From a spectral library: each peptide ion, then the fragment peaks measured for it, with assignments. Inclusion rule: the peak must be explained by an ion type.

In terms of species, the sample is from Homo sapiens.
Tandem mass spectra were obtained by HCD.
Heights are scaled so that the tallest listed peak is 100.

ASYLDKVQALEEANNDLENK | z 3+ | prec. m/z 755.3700
215.139	15	int LE-CO
241.082	8	int EE-H2O
243.133	14	int LE
244.129	16	y_2-NH3
259.092	21	int EE
261.155	45	y_2
304.129	43	b_3-H2O
322.139	26	b_3
372.187	31	y_3-H2O
390.199	30	y_3
435.226	11	b_4
453.240	13	b_8++
488.760	16	b_9++
503.281	34	y_4
545.298	13	b_10++
550.251	17	b_5
618.303	23	y_5
678.344	20	b_6
732.352	37	y_6
759.407	15	b_7-H2O
777.411	33	b_7
829.370	14	y_7-NH3
846.396	100	y_7
900.401	8	y_8-NH3
905.478	36	b_8
915.441	8	y_16++
917.431	96	y_8
976.510	91	b_9
1028.464	21	y_9-H2O
1046.472	77	y_9
1053.517	15	y_18++
1089.591	23	b_10
1157.500	21	y_10-H2O
1158.501	21	y_10-NH3
1175.516	90	y_10
1218.640	8	b_11
1288.609	21	y_11
1359.631	17	y_12
1470.672	16	y_13-NH3
1487.676	15	y_13
Posterior probability: 99%

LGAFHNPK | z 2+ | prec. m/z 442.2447
110.072	24	imm H
120.082	27	imm F
129.103	23	y_1-H2O
130.087	8	y_1-NH3
143.119	13	a_2
147.113	15	y_1
171.114	53	b_2
224.116	2	int HN-CO
226.156	5	y_2-H2O
242.151	17	b_3
244.167	29	y_2
248.138	10	y_4++
252.110	42	int HN
257.141	3	int FH-CO
285.135	17	int FH
321.673	33	y_5++
341.183	10	y_3-NH3
356.173	10	int AFH
357.192	33	y_6++
358.210	41	y_3
385.702	100	y_7++
399.178	20	int FHN
413.195	17	int GAFH
470.216	17	int AFHN
478.243	5	y_4-NH3
495.270	48	y_4
498.285	6	a_5
526.280	5	b_5
623.300	3	b_6-NH3
640.325	14	b_6
642.339	32	y_5
713.375	25	y_6
753.375	7	y_7-NH3
770.397	78	y_7
Posterior probability: 99%

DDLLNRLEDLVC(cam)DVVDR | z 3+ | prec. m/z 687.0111
175.119	25	y_1
201.124	5	int DL-CO
229.118	3	int DL
231.061	6	b_2
276.064	3	int C(cam)D
290.145	2	y_2
316.150	3	a_3
344.145	10	b_3
358.162	3	int LED
375.135	4	int VC(cam)D
389.214	12	y_3
457.233	2	b_4
488.282	25	y_4
603.309	30	y_5
727.370	3	b_6
763.340	100	y_6
801.899	20	y_13++
840.453	3	b_7
858.437	23	y_14++
862.411	22	y_7
914.985	5	y_15++
951.483	3	b_8-H2O
969.503	11	b_8
975.499	9	y_8
1066.516	3	b_9-H2O
1084.527	70	b_9
1090.507	4	y_9
1197.610	34	b_10
1268.685	3	a_11
1296.682	12	b_11
Posterior probability: 99%

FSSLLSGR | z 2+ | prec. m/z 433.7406
120.081	70	imm F
173.129	6	int SL-CO
175.119	3	y_1
183.114	3	int SL-H2O
201.124	4	int SL
207.113	43	a_2
216.632	1	y_4++
217.098	9	b_2-H2O
232.141	6	y_2
235.108	30	b_2
270.146	1	int SSL-H2O
288.156	2	int SSL
302.147	2	y_3-NH3
304.130	17	b_3-H2O
307.685	22	y_6-H2O++
316.691	2	y_6++
319.173	33	y_3
322.140	4	b_3
401.240	2	int SSLL
417.215	5	b_4-H2O
424.736	6	p-H2O++
545.342	24	y_5
614.363	5	y_6-H2O
632.374	100	y_6
701.394	5	y_7-H2O
719.406	53	y_7
Posterior probability: 99%

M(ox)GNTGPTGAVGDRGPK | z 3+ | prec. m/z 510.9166
129.102	40	y_1-H2O
130.087	12	y_1-NH3
141.066	15	b_2-CH4SO
147.113	22	y_1
177.069	16	a_2
205.064	28	b_2
229.148	13	y_4++
244.166	18	y_2
255.109	11	b_3-CH4SO
301.187	71	y_3
364.707	23	y_7++
386.179	35	int GDRG
413.177	11	b_5-CH4SO
428.737	22	y_9++
457.290	13	y_4
479.262	13	y_10++
489.584	39	p-CH4SO+++
505.243	10	p-NH3+++
527.786	46	y_11++
556.297	70	y_12++
606.821	39	y_13++
611.332	11	y_6-H2O
612.312	20	y_6-NH3
629.337	100	y_6
655.329	12	y_14-NH3++
663.839	15	y_14++
692.349	24	y_15++
728.405	54	y_7
799.443	17	y_8
856.461	45	y_9
957.513	22	y_10
Posterior probability: 99%

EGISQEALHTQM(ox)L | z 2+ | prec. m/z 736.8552
169.059	17	b_2-H2O
187.070	63	b_2
198.087	6	int SQ-H2O
201.122	7	int IS
215.138	14	y_2-CH4SO
216.096	25	int SQ
272.159	12	a_3
279.137	41	y_2
282.144	17	b_3-H2O
300.153	30	b_3
345.140	7	int SQE
369.175	28	b_4-H2O
387.183	10	b_4
389.185	7	y_3-H2O
407.191	7	y_3
451.229	6	int EALH
497.236	6	b_5-H2O
508.249	10	y_4
581.300	8	y_5-CH4SO
626.276	12	b_6-H2O
628.282	6	y_5-NH3
645.299	39	y_5
697.307	7	b_7-H2O
758.381	26	y_6
765.417	12	y_7-CH4SO
829.422	45	y_7
894.460	17	y_8-CH4SO
940.451	17	y_8-H2O
941.439	11	y_8-NH3
958.463	55	y_8
965.469	9	b_9
1066.532	9	b_10
1069.491	22	y_9-NH3
1086.518	18	y_9
1109.555	23	y_10-CH4SO
1155.533	12	y_10-H2O
1156.536	14	y_10-NH3
1173.552	100	y_10
1176.559	11	b_11-H2O
1177.546	6	b_11-NH3
1194.578	11	b_11
Posterior probability: 99%